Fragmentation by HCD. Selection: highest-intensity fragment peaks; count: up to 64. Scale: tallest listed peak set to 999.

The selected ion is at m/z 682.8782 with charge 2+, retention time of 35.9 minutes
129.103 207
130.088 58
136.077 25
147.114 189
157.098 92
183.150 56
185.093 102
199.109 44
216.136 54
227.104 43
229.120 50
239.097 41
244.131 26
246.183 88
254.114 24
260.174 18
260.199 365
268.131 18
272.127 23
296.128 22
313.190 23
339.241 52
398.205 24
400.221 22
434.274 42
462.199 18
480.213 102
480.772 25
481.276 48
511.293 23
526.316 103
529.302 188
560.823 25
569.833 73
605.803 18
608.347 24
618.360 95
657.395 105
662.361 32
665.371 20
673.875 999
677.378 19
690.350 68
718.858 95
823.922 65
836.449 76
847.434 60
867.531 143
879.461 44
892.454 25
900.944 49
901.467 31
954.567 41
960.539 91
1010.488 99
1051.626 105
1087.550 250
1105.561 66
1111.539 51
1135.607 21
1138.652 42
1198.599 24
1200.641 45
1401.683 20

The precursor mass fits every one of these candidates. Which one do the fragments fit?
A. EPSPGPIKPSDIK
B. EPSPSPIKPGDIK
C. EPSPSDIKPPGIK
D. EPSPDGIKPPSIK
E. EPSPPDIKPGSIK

B.

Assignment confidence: near certain, 99%
Ion assignments:
y1-H2O	129.103
y1-NH3	130.088
y1	147.114
internal PS-CO	157.098
internal PS	185.093
a2	199.109
b2	227.104
internal DI	229.120
internal SPS-H2O	254.114
y2	260.199
internal SPS	272.127
b3-H2O	296.128
internal PIK	339.241
internal KPGD	398.205
y8++	434.274
b5-H2O	480.213
y5-H2O	511.293
y10++	526.316
y5	529.302
y11-H2O++	560.823
y11++	569.833
internal PIKPGD	608.347
y12++	618.360
y6	657.395
prec-H2O++	673.875
b7-H2O	690.350
b8	836.449
y8	867.531
y9	954.567
y10	1051.626
b11-H2O	1087.550
b11	1105.561
y11	1138.652
b12-H2O	1200.641